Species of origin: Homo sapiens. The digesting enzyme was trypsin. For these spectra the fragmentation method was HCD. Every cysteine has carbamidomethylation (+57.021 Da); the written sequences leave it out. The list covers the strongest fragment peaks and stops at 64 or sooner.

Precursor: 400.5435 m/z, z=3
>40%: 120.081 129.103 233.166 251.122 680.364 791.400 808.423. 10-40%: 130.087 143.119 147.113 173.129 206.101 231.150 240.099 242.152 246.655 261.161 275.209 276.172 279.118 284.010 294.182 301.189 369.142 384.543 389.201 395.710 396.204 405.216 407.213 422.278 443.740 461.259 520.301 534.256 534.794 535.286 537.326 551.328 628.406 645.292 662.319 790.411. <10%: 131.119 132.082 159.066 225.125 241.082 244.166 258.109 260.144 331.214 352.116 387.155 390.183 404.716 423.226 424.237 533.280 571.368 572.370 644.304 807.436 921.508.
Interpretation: MFIQQ(deam)EFKK
Match confidence: secure, 99%
Mods: deamidation on Q5; Calculated mass: 1198.6056 Da; Explained intensity: 66%; Organism: Homo sapiens
What each peak is: imm. F = 120.081; y1-H2O = 129.103; y1-NH3 = 130.087; y1 = 147.113; internal-FI-CO = 233.166; internal-IQ = 242.152; a2 = 251.122; internal-QQ(deam) = 258.109; internal-FI = 261.161; y2 = 275.209; internal-FK = 276.172; b2 = 279.118; internal-QQ(deam)E-H2O = 369.142; internal-QQ(deam)E = 387.155; y6-H2O++ = 395.710; y6-NH3++ = 396.204; y6++ = 404.716; internal-EFK = 405.216; y3 = 422.278; y7++ = 461.259; internal-Q(deam)EFK = 534.256; y8++ = 534.794; y5 = 680.364; y6-H2O = 790.411; y6-NH3 = 791.400; y6 = 808.423; y7 = 921.508